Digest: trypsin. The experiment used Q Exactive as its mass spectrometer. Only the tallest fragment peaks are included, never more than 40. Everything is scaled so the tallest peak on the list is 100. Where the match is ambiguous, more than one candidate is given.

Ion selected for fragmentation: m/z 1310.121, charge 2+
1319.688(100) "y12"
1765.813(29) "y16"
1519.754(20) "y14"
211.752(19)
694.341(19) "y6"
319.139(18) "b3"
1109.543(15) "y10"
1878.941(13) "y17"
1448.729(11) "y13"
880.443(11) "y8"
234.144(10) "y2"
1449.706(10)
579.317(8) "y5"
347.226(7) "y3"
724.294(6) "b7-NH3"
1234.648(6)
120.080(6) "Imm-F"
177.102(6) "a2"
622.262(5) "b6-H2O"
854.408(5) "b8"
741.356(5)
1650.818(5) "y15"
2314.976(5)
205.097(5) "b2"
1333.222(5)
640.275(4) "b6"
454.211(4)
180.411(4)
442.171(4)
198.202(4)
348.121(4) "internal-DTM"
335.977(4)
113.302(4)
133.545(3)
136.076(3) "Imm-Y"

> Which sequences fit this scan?
GFNYSATLDMAEPITQSVDTMLSK
Chance of being right: 0.99

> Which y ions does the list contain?
y2, y3, y5, y6, y8, y10, y12, y13, y14, y15, y16 and y17.

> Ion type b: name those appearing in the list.
b2, b3, b6 and b8.